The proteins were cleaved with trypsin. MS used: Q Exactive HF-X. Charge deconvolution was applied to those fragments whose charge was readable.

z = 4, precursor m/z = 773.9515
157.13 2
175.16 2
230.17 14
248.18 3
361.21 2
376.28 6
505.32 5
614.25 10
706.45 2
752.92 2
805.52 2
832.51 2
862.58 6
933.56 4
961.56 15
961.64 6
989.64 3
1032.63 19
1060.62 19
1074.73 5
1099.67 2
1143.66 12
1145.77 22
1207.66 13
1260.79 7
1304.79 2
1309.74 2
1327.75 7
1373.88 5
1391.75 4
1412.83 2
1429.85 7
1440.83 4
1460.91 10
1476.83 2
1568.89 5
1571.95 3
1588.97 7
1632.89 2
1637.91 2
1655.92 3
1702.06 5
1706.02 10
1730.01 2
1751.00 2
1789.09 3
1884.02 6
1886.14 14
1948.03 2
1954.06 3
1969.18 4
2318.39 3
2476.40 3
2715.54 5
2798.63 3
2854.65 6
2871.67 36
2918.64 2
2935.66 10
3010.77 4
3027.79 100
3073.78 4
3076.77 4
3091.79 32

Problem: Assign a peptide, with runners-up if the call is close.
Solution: [TMT6plex]-MNK[TMT6plex]EVM[Oxidation]PSIQSLDALVK[TMT6plex]EK[TMT6plex]
Chance of being right: 99%

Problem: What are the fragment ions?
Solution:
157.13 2 ?
175.16 2 ?
230.17 14 tag ion
248.18 3 ?
361.21 2 b1
376.28 6 y1
505.32 5 y2
614.25 10 ?
706.45 2 ?
752.92 2 b9 2+
805.52 2 ?
832.51 2 b3
862.58 6 y3
933.56 4 a4
961.56 15 b4
961.64 6 y4
989.64 3 ?
1032.63 19 a5
1060.62 19 b5
1074.73 5 y5
1099.67 2 ?
1143.66 12 b6-CH4SO
1145.77 22 y6
1207.66 13 b6
1260.79 7 y7
1304.79 2 ?
1309.74 2 ?
1327.75 7 b8-CH4SO
1373.88 5 y8
1391.75 4 b8
1412.83 2 ?
1429.85 7 ?
1440.83 4 b9-CH4SO
1460.91 10 y9
1476.83 2 ?
1568.89 5 b10-CH4SO
1571.95 3 y10-NH3
1588.97 7 y10
1632.89 2 b10
1637.91 2 ?
1655.92 3 b11-CH4SO
1702.06 5 y11
1706.02 10 ?
1730.01 2 ?
1751.00 2 ?
1789.09 3 y12
1884.02 6 ?
1886.14 14 y13
1948.03 2 b13
1954.06 3 ?
1969.18 4 y14-CH4SO
2318.39 3 ?
2476.40 3 ?
2715.54 5 ?
2798.63 3 ?
2854.65 6 ?
2871.67 36 ?
2918.64 2 ?
2935.66 10 ?
3010.77 4 ?
3027.79 100 ?
3073.78 4 ?
3076.77 4 ?
3091.79 32 ?

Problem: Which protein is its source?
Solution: Gastrokine-1 (GKN1, Q9NS71), residues 86 to 104.

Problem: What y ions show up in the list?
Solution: y1, y2, y3, y4, y5, y6, y7, y8, y9, y10, y11, y12 and y13.

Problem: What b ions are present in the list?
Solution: b1, b3, b4, b5, b6, b8, b9, b10 and b13.